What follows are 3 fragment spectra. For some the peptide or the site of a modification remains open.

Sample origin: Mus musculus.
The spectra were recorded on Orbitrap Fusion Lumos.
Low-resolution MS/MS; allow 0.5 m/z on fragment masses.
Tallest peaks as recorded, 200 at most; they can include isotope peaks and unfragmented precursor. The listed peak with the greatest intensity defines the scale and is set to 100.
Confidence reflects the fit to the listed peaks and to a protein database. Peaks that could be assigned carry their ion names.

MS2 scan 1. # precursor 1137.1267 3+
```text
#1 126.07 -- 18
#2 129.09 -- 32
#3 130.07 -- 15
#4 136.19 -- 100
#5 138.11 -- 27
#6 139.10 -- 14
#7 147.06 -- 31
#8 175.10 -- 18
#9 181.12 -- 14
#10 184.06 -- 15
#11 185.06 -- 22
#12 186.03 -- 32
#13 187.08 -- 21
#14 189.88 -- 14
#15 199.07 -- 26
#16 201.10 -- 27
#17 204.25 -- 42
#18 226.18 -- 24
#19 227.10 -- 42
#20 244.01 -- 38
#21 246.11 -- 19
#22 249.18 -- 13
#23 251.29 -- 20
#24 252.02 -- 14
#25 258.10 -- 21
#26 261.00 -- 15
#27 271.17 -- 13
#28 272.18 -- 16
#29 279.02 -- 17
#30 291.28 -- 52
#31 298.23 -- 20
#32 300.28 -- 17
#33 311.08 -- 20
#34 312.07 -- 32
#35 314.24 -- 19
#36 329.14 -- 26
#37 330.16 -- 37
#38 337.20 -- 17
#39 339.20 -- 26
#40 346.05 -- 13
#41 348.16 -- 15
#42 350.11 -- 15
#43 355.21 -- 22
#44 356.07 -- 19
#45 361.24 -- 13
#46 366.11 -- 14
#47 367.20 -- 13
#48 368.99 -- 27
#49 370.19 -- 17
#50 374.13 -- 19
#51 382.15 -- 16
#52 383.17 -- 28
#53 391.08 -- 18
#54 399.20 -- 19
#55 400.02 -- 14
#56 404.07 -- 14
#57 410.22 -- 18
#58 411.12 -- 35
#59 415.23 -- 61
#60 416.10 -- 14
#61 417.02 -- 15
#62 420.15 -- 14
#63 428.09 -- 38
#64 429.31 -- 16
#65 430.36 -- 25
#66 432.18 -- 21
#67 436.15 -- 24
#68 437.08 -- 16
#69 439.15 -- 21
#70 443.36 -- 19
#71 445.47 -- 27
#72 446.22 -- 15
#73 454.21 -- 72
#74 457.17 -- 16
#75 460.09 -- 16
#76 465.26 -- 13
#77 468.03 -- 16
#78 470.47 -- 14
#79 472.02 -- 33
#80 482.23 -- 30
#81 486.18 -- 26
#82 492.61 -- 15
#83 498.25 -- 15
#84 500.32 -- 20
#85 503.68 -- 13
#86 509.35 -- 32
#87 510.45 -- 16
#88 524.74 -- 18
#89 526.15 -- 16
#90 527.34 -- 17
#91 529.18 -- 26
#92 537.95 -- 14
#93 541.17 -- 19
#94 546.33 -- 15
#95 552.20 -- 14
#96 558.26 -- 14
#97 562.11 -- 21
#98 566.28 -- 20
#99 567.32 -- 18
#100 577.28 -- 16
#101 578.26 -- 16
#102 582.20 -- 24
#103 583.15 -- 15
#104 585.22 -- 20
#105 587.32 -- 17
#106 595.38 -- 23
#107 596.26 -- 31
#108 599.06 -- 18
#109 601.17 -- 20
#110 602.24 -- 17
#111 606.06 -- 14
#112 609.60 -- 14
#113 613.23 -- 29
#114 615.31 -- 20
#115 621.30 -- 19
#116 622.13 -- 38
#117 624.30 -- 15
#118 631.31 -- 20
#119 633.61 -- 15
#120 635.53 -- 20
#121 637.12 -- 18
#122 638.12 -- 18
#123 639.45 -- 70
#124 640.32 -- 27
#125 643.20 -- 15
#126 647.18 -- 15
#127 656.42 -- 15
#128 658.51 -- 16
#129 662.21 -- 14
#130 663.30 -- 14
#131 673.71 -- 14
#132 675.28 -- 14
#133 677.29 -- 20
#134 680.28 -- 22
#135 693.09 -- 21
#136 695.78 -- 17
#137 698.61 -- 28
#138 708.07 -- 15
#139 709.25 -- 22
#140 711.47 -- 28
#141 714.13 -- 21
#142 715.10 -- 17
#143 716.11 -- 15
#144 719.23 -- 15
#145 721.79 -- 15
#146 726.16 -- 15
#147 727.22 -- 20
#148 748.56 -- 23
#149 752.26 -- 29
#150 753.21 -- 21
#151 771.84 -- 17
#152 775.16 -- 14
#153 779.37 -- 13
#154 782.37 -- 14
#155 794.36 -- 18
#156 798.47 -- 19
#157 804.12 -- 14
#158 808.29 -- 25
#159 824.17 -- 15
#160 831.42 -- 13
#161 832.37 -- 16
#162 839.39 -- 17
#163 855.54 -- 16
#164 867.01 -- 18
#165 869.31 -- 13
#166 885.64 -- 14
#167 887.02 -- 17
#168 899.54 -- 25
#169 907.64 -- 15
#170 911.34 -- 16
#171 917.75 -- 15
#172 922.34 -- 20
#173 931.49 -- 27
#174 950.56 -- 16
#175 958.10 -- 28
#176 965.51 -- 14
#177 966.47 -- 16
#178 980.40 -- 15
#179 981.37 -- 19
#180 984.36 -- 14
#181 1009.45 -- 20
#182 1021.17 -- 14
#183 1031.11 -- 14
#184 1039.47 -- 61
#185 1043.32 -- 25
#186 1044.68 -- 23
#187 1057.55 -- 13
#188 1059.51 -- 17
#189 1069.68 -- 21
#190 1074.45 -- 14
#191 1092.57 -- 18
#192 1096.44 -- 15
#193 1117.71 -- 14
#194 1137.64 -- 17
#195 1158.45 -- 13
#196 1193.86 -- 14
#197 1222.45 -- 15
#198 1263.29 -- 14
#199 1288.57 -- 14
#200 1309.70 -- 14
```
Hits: no reliable match
Precursor neutral mass: 3408.358 Da

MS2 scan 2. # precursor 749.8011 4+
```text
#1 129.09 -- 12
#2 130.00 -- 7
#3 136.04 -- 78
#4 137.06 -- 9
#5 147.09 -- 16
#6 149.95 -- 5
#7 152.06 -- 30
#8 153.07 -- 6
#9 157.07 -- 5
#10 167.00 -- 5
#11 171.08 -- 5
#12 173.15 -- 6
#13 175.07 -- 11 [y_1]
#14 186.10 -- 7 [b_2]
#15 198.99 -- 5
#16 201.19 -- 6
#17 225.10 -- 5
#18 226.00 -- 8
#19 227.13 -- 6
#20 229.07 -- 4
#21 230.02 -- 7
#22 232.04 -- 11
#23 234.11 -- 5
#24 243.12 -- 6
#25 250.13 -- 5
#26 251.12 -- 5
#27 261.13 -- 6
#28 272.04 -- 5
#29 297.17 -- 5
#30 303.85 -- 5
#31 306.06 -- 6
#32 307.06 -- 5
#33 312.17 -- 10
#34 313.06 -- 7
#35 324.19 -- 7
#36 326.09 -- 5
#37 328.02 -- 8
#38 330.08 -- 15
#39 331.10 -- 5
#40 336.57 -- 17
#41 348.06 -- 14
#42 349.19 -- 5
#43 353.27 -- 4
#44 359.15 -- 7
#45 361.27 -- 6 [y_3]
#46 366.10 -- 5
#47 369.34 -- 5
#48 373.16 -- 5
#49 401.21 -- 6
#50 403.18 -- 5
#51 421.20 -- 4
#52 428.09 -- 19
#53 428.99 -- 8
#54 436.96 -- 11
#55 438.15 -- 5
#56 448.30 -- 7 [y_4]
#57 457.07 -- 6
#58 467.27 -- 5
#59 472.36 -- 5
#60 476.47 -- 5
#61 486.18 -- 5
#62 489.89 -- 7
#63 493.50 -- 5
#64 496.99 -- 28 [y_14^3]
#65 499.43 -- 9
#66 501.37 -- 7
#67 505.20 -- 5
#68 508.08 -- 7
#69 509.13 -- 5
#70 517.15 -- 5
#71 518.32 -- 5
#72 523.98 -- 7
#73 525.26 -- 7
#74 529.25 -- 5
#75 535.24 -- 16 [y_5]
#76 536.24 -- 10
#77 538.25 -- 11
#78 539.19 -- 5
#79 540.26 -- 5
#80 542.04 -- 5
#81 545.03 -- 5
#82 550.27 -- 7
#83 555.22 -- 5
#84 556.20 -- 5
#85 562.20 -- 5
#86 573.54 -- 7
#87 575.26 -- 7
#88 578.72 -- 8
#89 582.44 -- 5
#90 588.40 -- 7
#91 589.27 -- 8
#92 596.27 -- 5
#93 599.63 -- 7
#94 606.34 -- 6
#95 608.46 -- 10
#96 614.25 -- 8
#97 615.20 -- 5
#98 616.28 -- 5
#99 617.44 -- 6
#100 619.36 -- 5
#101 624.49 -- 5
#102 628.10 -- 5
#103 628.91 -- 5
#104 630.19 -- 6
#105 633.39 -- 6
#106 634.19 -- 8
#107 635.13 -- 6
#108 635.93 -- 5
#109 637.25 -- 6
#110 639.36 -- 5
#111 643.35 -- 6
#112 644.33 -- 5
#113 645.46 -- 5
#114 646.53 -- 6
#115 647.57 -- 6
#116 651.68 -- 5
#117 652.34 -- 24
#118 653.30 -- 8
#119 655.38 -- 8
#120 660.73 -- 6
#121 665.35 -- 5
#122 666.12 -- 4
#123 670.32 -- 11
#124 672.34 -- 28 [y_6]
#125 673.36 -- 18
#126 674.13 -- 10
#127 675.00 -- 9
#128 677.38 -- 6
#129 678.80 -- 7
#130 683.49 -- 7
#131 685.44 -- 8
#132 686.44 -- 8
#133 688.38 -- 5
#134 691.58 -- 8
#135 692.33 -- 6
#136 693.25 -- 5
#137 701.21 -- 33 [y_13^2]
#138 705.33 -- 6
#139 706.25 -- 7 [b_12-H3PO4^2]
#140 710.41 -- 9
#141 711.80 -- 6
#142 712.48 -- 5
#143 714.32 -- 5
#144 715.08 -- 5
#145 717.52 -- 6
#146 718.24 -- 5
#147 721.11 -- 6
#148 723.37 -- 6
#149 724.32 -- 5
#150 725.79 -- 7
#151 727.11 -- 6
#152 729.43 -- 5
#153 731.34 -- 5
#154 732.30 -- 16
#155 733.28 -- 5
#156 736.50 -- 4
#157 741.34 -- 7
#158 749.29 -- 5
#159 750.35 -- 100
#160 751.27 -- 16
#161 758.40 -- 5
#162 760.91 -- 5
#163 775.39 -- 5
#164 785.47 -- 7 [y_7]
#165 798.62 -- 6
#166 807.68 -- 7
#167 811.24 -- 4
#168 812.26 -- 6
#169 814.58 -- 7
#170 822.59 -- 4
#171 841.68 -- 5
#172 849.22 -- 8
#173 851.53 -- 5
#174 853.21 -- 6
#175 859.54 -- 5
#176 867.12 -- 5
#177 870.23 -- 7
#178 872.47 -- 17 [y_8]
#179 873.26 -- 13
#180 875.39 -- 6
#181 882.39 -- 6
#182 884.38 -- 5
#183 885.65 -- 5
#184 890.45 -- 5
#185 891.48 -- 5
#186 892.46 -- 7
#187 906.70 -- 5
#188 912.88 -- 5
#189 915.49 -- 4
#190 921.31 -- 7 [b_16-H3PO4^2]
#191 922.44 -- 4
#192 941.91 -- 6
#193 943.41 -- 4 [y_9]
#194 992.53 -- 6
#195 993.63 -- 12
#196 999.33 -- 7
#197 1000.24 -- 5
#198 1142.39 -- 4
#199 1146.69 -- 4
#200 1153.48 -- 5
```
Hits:
* KGSS[Phospho]S[Phospho]EEDEREDSDLDNASIHSSSVR (confidence 0.30)
* KGS[Phospho]SS[Phospho]EEDEREDSDLDNASIHSSSVR (confidence 0.25)
* KGS[Phospho]S[Phospho]SEEDEREDSDLDNASIHSSSVR (confidence 0.20)
* KGSS[Phospho]SEEDEREDS[Phospho]DLDNASIHSSSVR (confidence 0.10)
The site of the modification is ambiguous.
Precursor neutral mass: 2995.175 Da

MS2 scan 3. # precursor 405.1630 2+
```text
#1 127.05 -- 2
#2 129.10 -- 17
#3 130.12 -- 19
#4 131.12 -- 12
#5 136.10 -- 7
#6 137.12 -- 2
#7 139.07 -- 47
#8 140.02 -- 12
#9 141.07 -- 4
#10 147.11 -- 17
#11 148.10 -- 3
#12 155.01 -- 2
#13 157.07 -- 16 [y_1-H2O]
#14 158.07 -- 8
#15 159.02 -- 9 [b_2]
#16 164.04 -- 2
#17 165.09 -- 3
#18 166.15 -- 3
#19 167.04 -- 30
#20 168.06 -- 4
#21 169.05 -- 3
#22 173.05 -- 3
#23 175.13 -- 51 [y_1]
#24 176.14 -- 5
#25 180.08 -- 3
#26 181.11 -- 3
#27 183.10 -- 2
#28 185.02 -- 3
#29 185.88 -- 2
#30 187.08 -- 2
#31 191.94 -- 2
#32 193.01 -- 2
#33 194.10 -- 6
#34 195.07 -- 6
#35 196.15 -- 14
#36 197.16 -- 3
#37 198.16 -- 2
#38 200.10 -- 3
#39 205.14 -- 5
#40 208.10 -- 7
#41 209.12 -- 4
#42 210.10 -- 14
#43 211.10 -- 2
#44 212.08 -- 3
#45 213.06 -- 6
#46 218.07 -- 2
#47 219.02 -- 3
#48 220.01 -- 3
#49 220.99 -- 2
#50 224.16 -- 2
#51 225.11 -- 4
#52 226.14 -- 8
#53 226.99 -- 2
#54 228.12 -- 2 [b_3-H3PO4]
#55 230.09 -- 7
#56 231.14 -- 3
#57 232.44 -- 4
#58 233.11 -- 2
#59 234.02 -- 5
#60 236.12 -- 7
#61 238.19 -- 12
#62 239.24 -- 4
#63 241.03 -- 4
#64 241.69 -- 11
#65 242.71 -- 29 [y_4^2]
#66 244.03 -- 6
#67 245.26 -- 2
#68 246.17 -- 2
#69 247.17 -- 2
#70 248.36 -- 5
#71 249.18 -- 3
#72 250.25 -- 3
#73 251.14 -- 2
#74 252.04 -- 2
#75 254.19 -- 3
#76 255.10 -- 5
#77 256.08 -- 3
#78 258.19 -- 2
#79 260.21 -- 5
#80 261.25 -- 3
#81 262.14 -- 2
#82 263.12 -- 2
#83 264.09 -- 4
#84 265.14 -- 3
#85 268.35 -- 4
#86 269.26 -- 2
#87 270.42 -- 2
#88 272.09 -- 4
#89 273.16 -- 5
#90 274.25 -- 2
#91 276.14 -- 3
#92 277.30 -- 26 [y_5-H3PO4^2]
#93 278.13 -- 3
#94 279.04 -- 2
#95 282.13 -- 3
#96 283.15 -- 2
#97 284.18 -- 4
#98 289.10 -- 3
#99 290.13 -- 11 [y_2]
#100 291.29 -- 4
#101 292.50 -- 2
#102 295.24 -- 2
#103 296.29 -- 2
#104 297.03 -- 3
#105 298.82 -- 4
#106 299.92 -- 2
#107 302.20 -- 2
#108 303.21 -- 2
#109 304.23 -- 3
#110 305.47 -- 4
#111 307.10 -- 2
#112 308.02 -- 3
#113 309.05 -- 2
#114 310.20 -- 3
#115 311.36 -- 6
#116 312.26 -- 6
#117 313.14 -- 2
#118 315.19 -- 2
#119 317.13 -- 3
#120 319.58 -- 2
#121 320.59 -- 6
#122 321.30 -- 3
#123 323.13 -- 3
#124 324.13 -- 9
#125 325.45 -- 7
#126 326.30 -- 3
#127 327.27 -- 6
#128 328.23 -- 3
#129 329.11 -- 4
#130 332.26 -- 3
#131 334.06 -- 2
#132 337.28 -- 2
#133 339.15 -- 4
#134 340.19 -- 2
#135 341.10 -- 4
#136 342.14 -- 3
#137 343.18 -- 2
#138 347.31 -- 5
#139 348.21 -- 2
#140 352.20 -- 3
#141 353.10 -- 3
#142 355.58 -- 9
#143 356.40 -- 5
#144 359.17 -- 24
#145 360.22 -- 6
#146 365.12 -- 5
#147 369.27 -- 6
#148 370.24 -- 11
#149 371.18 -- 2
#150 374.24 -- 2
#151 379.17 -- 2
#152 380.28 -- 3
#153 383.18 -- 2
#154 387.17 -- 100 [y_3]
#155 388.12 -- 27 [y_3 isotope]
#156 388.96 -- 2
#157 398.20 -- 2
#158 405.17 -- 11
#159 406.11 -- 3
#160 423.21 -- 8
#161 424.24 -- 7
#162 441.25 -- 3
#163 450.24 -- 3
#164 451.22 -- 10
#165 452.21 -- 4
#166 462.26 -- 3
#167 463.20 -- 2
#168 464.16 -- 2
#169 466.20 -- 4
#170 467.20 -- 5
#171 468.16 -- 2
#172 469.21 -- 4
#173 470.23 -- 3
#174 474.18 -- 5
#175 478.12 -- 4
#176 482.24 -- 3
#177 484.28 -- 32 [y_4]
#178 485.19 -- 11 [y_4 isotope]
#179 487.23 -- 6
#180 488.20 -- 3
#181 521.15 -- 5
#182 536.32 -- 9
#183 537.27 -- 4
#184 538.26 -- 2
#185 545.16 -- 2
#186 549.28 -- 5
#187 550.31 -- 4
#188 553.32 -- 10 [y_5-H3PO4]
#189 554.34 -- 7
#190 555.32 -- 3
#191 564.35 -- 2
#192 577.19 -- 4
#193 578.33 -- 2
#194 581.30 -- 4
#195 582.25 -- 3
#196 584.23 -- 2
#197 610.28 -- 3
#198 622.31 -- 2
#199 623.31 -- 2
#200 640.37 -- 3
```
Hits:
* ASS[Phospho]PPDR (confidence 0.95)
* AS[Phospho]SPPDR (confidence 0.05)
The site of the modification is ambiguous.
Monoisotopic mass: 808.3116 Da
Precursor neutral mass: 808.311 Da